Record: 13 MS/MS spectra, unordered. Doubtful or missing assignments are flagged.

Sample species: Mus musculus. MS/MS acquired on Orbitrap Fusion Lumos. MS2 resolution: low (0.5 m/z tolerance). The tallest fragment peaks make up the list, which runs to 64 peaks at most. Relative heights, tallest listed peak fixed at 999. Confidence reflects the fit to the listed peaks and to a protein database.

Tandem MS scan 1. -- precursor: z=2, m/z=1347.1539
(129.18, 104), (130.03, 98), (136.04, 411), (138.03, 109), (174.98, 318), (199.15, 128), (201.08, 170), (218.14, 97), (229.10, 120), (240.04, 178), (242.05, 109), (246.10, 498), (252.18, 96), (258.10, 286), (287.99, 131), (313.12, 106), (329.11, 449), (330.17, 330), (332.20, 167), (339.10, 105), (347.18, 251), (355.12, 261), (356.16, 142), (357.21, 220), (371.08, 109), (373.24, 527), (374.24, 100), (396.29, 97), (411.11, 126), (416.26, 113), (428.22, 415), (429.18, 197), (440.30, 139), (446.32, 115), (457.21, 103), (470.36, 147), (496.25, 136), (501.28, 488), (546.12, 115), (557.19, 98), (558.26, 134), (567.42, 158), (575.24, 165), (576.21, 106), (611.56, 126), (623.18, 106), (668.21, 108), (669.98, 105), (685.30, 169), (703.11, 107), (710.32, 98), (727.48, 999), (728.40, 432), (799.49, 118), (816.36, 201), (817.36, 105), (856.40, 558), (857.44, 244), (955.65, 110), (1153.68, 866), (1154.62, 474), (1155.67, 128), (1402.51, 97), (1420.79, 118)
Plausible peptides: not identified

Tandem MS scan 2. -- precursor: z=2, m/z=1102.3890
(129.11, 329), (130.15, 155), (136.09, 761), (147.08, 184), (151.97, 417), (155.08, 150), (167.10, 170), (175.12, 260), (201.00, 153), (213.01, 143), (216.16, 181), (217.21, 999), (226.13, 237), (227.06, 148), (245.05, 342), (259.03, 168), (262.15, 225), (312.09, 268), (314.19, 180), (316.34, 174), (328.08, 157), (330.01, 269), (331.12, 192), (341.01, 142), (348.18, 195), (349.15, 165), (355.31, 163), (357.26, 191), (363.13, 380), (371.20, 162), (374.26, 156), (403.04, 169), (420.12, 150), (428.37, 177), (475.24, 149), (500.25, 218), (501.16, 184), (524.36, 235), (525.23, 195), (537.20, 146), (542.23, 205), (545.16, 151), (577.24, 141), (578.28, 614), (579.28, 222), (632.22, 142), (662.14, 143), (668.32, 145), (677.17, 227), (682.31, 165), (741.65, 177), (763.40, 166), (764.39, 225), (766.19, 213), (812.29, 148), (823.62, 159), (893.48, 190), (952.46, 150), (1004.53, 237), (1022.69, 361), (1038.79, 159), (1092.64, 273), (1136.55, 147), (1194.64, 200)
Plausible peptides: unidentified

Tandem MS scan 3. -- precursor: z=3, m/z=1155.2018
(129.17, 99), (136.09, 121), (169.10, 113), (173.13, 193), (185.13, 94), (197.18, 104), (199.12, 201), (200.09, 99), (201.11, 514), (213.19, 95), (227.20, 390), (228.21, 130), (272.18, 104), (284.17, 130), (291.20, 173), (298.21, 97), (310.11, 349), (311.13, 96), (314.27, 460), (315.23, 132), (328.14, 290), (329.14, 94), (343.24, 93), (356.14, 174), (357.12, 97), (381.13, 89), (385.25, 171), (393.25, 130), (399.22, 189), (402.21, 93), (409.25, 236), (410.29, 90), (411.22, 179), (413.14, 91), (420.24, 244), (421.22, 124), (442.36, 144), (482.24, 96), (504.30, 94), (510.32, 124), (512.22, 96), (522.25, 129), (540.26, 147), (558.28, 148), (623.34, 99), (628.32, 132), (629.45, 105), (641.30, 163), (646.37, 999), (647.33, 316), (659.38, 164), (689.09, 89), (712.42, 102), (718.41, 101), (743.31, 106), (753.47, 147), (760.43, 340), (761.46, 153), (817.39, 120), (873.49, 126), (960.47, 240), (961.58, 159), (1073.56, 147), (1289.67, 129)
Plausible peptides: unknown

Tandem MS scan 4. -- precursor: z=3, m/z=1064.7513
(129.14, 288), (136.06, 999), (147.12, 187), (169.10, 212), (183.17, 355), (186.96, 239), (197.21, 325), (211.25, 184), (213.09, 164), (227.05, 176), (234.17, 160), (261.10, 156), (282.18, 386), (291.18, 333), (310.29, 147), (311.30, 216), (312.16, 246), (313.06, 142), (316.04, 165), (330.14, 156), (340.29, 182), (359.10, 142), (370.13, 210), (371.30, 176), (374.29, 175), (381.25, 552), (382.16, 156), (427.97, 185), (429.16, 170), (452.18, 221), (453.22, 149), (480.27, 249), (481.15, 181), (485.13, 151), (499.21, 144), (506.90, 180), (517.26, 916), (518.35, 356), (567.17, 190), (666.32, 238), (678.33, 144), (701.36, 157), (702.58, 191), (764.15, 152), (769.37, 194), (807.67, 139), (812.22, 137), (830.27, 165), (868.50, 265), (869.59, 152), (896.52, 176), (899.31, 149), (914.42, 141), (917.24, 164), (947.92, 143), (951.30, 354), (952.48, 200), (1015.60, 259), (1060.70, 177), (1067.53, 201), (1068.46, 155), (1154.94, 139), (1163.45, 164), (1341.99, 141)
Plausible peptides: unidentified

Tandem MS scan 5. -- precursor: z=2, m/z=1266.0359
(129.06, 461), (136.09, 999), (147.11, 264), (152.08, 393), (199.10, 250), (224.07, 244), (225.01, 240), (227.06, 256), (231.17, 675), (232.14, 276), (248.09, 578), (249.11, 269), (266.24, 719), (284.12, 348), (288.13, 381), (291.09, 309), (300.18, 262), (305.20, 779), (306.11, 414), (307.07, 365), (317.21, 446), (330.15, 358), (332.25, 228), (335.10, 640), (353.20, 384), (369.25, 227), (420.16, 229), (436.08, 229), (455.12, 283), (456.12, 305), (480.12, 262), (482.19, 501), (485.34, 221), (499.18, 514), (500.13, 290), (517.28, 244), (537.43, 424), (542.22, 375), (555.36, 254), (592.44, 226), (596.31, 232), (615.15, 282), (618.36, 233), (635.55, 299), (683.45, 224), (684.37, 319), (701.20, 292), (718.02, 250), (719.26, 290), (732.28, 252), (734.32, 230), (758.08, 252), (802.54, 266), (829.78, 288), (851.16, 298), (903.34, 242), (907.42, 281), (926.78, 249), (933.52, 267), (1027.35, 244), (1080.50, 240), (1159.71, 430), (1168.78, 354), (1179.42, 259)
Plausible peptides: no confident match

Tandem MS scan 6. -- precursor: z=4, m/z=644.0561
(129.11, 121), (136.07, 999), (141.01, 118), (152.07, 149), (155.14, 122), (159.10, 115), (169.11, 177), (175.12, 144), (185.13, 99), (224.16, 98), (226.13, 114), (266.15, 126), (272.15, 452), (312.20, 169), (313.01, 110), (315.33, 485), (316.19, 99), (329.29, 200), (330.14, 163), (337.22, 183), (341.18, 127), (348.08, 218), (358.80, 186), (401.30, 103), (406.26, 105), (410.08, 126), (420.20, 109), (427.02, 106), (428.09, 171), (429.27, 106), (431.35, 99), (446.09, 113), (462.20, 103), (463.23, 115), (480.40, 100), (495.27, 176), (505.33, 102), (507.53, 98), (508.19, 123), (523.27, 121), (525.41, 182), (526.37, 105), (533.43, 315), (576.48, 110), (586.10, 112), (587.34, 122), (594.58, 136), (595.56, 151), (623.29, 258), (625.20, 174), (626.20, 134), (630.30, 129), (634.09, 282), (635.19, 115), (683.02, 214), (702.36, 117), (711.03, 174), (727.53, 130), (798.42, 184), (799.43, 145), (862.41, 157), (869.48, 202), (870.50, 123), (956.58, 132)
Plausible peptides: unknown

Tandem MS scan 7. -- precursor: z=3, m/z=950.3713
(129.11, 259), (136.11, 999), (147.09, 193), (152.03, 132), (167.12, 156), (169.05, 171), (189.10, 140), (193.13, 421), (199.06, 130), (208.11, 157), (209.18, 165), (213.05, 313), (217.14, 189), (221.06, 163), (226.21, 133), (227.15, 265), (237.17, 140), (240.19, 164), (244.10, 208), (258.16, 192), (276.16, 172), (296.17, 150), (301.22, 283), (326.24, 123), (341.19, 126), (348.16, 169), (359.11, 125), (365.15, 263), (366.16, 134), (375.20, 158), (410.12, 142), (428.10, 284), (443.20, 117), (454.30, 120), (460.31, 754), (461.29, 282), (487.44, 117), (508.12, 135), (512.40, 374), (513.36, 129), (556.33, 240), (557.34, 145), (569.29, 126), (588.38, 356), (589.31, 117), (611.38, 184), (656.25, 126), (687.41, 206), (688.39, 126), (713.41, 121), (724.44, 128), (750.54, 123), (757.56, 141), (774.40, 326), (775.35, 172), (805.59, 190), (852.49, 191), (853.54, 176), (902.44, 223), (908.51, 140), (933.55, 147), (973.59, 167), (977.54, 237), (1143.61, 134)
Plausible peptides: unknown

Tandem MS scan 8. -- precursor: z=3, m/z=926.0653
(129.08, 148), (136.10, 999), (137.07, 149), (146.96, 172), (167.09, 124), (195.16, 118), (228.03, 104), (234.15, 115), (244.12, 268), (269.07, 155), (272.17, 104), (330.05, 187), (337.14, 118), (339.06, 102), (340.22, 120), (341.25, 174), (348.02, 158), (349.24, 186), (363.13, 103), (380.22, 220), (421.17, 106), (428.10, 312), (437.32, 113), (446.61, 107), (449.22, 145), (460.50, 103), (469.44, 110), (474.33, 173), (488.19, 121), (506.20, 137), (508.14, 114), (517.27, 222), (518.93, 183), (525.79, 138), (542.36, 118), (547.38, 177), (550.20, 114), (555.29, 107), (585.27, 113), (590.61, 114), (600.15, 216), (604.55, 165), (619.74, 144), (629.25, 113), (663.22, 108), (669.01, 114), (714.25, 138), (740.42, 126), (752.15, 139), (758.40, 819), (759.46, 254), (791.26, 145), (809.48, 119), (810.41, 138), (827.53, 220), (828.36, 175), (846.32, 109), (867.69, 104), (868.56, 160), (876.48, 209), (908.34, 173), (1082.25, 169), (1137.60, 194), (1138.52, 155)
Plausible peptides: unidentified

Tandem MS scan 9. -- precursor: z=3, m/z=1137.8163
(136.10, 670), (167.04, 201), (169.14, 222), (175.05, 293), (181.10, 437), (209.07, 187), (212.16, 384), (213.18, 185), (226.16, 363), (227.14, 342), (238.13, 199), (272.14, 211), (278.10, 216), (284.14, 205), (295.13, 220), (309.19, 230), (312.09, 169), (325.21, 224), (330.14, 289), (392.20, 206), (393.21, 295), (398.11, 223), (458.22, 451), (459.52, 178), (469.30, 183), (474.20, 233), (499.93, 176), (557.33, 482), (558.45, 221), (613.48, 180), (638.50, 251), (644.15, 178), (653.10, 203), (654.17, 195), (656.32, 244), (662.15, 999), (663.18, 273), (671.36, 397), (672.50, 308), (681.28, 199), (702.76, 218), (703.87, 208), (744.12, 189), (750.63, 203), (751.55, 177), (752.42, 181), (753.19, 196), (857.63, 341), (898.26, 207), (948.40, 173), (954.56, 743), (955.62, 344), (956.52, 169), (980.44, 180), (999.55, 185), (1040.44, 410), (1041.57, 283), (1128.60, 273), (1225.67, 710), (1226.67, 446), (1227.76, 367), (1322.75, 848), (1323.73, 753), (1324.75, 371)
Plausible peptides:
1. GT[Phospho]PVHT[Phospho]PKES[Phospho]PAGT[Phospho]PNPTPPSSPSVGGVPWR (confidence 0.30)
2. GT[Phospho]PVHT[Phospho]PKES[Phospho]PAGTPNPT[Phospho]PPSSPSVGGVPWR (confidence 0.30)
3. GT[Phospho]PVHTPKES[Phospho]PAGT[Phospho]PNPT[Phospho]PPSSPSVGGVPWR (confidence 0.15)
4. GT[Phospho]PVHT[Phospho]PKESPAGT[Phospho]PNPT[Phospho]PPSSPSVGGVPWR (confidence 0.15)
Same sequence; the site is what is uncertain.
Ion assignments for the first candidate:
mz,ion
175.05,y1
181.10,y2 2+
238.13,b3-H3PO4
458.22,y3
474.20,b5-H3PO4
557.33,y4
558.45,y4 13C
613.48,y12 2+
662.15,y13 2+
671.36,y6
750.63,b13 2+
753.19,b6
857.63,y8
954.56,y9
955.62,y9 13C
1041.57,y10
1128.60,y11
1225.67,y12
1226.67,y12 13C
1322.75,y13
1323.73,y13 13C

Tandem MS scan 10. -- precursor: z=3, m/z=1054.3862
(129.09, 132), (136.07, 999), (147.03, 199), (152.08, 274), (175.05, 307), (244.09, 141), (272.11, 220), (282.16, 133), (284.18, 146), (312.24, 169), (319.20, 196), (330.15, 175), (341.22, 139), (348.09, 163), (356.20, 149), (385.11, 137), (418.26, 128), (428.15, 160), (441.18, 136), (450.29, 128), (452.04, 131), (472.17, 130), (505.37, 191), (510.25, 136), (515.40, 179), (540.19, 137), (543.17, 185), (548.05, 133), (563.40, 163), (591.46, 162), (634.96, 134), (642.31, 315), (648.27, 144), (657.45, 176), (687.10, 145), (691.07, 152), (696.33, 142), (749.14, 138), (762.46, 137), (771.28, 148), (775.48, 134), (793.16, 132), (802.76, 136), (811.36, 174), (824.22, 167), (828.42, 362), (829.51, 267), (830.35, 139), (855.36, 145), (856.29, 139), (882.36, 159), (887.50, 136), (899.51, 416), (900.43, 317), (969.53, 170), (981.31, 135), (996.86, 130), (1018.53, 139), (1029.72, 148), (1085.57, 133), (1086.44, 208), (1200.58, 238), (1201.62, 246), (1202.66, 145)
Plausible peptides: no confident match

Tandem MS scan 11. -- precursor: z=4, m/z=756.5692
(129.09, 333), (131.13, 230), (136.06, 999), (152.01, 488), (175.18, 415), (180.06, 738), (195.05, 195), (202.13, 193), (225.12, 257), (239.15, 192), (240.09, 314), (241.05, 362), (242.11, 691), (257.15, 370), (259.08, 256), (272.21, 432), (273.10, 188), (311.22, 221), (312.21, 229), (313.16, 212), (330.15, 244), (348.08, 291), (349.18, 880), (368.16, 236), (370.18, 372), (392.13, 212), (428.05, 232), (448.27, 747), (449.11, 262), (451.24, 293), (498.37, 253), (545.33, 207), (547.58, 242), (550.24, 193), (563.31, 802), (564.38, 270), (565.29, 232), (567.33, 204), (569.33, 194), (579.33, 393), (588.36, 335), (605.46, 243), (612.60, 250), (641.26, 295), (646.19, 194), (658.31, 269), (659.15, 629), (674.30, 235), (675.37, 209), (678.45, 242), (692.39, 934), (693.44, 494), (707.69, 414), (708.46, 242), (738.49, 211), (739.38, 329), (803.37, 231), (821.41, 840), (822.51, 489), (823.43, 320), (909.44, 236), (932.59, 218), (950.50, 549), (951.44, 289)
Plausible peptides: unknown

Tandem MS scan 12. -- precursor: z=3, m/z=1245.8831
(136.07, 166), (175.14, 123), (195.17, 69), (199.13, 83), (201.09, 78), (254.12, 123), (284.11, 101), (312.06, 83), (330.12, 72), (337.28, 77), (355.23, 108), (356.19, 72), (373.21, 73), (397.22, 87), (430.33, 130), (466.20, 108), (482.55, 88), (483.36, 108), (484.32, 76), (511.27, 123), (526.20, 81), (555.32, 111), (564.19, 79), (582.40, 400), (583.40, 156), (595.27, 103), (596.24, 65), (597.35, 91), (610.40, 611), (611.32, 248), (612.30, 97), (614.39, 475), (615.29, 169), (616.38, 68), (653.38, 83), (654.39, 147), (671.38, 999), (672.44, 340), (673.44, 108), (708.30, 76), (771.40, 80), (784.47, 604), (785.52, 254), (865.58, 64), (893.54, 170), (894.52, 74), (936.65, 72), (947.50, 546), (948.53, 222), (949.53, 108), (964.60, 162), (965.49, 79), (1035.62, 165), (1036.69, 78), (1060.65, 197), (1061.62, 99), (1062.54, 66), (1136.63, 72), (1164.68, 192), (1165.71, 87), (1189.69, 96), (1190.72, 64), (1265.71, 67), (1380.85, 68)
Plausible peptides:
1. RPGTVVPGEAAETDS[Phospho]ELS[Phospho]ASSSEEELYLGPSGPTR (confidence 0.15)
2. RPGTVVPGEAAETDSELS[Phospho]ASSS[Phospho]EEELYLGPSGPTR (confidence 0.10)
3. RPGTVVPGEAAETDS[Phospho]ELSASSS[Phospho]EEELYLGPSGPTR (confidence 0.10)
4. RPGTVVPGEAAETDS[Phospho]ELSAS[Phospho]SSEEELYLGPSGPTR (confidence 0.10)
Same sequence; the site is what is uncertain.
Ion assignments for the first candidate:
mz,ion
136.07,imm(Y)
175.14,y1
254.12,b2
355.23,y3-H2O
373.21,y3
430.33,y4
511.27,b5
582.40,a6
595.27,y11 2+
597.35,y6-NH3
610.40,b6
611.32,b6 13C
614.39,y6
615.29,y6 13C
653.38,y7-H2O
654.39,y7-NH3
671.38,y7
672.44,y7 13C
784.47,y8
785.52,y8 13C
865.58,a9
893.54,b9
894.52,b9 13C
936.65,a10
947.50,y9
948.53,y9 13C
964.60,b10
1035.62,b11
1036.69,b11 13C
1060.65,y10
1061.62,y10 13C
1164.68,b12
1165.71,b12 13C
1189.69,y11
1190.72,y11 13C
1265.71,b13
1380.85,b14

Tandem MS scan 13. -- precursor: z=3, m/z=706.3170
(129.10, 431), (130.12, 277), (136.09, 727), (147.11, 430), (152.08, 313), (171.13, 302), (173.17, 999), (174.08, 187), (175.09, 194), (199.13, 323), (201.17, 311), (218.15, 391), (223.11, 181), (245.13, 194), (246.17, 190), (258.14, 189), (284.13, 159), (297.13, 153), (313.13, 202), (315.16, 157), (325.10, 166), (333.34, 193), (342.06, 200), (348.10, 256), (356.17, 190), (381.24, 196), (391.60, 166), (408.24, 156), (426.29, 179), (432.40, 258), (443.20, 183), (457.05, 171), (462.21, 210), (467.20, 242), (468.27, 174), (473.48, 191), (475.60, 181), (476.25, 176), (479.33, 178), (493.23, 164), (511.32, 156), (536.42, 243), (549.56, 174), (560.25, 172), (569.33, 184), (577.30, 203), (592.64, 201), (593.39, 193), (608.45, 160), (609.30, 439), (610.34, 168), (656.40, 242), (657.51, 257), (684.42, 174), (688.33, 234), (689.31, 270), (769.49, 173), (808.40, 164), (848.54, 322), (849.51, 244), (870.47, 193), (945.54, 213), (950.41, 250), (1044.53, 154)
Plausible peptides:
1. SIQGSSTSSS[Phospho]ASSTLSHGEVK (confidence 0.30)
2. SIQGS[Phospho]STSSSASSTLSHGEVK (confidence 0.15)
3. SIQGSS[Phospho]TSSSASSTLSHGEVK (confidence 0.15)
4. SIQGSSTSS[Phospho]SASSTLSHGEVK (confidence 0.10)
Same sequence; the site is what is uncertain.
Ion assignments for the first candidate:
mz,ion
129.10,y1-H2O
147.11,y1
173.17,a2
201.17,b2
432.40,y4
473.48,b5
479.33,y9 2+
560.25,b6
569.33,y5
656.40,y6
769.49,y7
870.47,y8
1044.53,y10